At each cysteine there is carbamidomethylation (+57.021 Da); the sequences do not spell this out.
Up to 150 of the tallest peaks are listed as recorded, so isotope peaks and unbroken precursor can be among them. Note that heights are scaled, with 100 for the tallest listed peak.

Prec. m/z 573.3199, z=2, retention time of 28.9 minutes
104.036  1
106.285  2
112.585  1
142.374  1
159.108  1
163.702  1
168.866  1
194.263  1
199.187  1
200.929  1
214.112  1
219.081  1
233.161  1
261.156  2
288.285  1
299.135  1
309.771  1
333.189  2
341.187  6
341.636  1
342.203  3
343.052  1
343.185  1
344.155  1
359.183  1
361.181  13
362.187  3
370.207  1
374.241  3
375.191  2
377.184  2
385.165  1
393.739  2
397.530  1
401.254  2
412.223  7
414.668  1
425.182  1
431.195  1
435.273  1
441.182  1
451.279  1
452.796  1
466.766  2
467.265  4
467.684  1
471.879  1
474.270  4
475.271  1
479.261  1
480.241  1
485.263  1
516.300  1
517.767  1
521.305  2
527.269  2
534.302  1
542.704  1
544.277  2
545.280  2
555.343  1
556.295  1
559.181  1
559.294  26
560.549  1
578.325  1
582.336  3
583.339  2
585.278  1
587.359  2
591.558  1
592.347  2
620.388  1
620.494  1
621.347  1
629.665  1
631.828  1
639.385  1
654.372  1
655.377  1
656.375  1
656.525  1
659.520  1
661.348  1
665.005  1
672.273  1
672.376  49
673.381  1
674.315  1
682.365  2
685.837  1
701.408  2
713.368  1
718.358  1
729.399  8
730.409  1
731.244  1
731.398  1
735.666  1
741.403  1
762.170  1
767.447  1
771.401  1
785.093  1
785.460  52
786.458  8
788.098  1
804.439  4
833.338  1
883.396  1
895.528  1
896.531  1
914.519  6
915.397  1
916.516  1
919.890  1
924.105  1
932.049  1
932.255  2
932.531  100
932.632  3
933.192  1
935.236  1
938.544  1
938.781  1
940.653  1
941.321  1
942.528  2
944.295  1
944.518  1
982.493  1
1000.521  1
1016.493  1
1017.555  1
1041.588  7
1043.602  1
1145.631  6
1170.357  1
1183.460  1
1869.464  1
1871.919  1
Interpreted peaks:
341.19  y3+
412.22  y4+
559.29  y5+
672.38  y6+
785.46  y7+
932.53  y8+
466.77  y8++
516.30  y9++
361.18  b3+
474.27  b4+
587.36  b5+
942.53  b8+
344.16  b3-NH3+
982.49  b9-NH3+
333.19  a3+
914.52  a8+
1145.63  precursor+
233.16  internal-FI-CO
261.16  internal-FI
374.24  internal-FII
521.31  internal-FIIF
362.19  b3+ M+1
475.27  b4+ M+1
673.38  y6+ M+1
786.46  y7+ M+1
Candidate peptides:
1) NVFIIFAHGK (secure, 99%)
Modified residues: none
Molecular formula: C56H84N14O12
Mass error: -12.3 ppm
Intensity explained: 71%
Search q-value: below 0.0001
Precursor neutral mass: 1144.625 Da

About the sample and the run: The sample was obtained from Periconia digitata. Sample details: strain: Y3 (CNCM I-4278); material: mycelium. The peptides come from proteins digested with trypsin. Recorded on timsTOF Pro.